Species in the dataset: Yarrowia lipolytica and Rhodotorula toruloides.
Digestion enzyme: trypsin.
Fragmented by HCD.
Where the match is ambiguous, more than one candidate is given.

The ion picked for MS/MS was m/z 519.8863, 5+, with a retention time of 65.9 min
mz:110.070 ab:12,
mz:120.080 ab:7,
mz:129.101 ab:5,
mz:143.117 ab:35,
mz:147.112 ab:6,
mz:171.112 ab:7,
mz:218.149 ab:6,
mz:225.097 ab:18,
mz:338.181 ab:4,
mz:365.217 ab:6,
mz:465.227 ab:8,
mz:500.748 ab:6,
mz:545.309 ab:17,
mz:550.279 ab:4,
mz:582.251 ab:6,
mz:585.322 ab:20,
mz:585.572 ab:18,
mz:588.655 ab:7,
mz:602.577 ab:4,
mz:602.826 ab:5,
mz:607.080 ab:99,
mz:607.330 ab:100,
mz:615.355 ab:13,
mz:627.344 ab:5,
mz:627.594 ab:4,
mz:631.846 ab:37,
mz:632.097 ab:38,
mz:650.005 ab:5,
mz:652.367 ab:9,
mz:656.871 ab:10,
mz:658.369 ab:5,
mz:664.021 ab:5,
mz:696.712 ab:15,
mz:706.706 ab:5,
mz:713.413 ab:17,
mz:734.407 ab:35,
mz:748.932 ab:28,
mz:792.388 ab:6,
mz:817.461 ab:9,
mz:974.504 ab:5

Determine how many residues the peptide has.
24 residues long.

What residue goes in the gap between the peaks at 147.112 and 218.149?
A difference of 71.037 is observed; it matches alanine (A), residue mass 71.037.

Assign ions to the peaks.
143.117 is a2, 734.407 is y20+++, 748.932 is y14++, 225.097 is int. SH, 545.309 is y15+++, 713.413 is y13++, 696.712 is y19+++, 615.355 is y17+++, 110.070 is immonium H, 656.871 is y12++, 817.461 is y15++, 120.080 is immonium F, 588.655 is b17+++, 171.112 is b2, 365.217 is y3, 218.149 is y2, 147.112 is y1, 664.021 is b19+++, 658.369 is y18+++, 129.101 is y1-H2O, 706.706 is b20+++, 338.181 is int. SHL, 550.279 is b10++

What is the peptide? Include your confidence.
#1 AVSHLDEPLHALVGRPAPEQIFAK | 99%

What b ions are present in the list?
b2, b10, b17, b19 and b20.